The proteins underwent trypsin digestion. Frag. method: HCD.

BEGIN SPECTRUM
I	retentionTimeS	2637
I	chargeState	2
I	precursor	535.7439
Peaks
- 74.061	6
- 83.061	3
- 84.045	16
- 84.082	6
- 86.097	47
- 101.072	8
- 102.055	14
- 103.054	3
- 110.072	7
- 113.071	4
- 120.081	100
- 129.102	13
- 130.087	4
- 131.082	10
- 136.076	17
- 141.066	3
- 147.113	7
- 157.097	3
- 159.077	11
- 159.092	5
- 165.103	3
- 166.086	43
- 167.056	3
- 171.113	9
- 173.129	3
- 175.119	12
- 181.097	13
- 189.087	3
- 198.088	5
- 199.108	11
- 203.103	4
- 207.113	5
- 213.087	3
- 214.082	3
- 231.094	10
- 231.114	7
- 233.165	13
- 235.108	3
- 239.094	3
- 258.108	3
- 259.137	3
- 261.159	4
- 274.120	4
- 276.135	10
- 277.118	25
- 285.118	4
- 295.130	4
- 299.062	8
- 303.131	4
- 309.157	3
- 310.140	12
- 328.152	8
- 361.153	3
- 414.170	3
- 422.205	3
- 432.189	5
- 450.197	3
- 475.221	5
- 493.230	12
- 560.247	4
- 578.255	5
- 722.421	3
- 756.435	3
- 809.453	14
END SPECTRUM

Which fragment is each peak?
m/z 166.086: y1 +F
m/z 295.130: y2 +E
m/z 493.230: y4 +PT
m/z 159.077: b2 +AS
m/z 303.131: b4 +GS
m/z 450.197: b5 +F
m/z 578.255: b6 +Q
m/z 277.118: y2-H2O
m/z 475.221: y4-H2O
m/z 141.066: b2-H2O
m/z 198.088: b3-H2O
m/z 285.118: b4-H2O
m/z 432.189: b5-H2O
m/z 560.247: b6-H2O
m/z 131.082: a2
m/z 422.205: a5
m/z 171.113: int. PT-CO
m/z 181.097: int. PT-H2O
m/z 199.108: int. PT
m/z 207.113: int. SF-CO
m/z 235.108: int. SF
m/z 276.135: int. FQ
m/z 310.140: int. PTE-H2O
m/z 328.152: int. PTE
m/z 74.061: imm. T
m/z 84.045: imm. E-H2O
m/z 101.072: imm. Q
m/z 102.055: imm. E
m/z 120.081: imm. F

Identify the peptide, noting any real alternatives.
ASGSFQPTEF
Conf.: 99%

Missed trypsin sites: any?
The peptide contains none.

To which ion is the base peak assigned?
The ion at m/z 120.081 is imm. F, corresponding to the immonium ion of phenylalanine.

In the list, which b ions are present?
b2, b4, b5 and b6.

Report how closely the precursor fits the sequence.
The mass error is +1.5 ppm, as the calculated m/z is 535.7431.